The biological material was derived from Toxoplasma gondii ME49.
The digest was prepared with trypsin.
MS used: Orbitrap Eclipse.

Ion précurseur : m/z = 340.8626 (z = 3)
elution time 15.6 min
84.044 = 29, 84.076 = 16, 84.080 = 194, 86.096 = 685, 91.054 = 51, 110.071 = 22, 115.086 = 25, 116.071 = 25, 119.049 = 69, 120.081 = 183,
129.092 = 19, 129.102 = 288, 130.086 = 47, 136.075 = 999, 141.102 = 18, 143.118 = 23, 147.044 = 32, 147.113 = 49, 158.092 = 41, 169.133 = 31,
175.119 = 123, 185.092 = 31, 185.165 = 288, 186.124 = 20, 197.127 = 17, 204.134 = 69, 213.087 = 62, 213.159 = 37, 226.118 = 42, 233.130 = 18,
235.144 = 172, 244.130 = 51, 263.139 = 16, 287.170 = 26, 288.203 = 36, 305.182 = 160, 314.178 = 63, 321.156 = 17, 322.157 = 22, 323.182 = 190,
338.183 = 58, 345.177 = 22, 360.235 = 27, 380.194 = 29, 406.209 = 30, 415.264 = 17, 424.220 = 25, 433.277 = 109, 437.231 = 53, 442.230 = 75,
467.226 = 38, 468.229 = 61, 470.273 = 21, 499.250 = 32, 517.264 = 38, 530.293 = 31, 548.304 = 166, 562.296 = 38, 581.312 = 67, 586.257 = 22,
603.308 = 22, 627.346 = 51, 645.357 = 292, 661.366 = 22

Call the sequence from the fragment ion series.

Precursor m/z 340.8626, charge 3+, neutral mass 1019.566 Da.

The y-ion series, read from the C-terminus, with a start of 19.018 (water plus a proton):
y1 147.113: +128.095 = K
y2 204.134: +57.021 = G
y3 305.182: +101.048 = T
y4 433.277: +128.095 = K
y5 548.304: +115.027 = D
y6 645.357: +97.053 = P
Last y ion to whole peptide (MH+): 375.22 = a gap that this step does not resolve

Combined: <gap 375.22>PDKTGK. These steps give only the mass of each gap.

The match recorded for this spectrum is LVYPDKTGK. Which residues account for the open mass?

LVY weighs 375.216, for the gap of 375.22.
The whole peptide comes to 1019.565 Da, against 1019.566 measured.

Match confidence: confident
Ions assigned: 84.08 = K-NH3 immonium, 86.10 = L/I immonium, 129.10 = y(1)-H2O, 130.09 = y(1)-NH3, 136.08 = Y immonium, 147.11 = y(1), 185.09 = internal PD-CO, 185.17 = a(2), 186.12 = y(2)-H2O, 204.13 = y(2), 213.09 = internal PD, 213.16 = b(2), 235.14 = internal VY-CO, 244.13 = internal DK, 263.14 = internal VY, 287.17 = y(3)-H2O, 305.18 = y(3), 314.18 = y(6)-H2O++, 323.18 = y(6)++, 345.18 = internal DKT, 415.26 = y(4)-H2O, 433.28 = y(4), 442.23 = internal PDKT, 499.25 = internal PDKTG, 530.29 = y(5)-H2O, 548.30 = y(5), 627.35 = y(6)-H2O, 645.36 = y(6)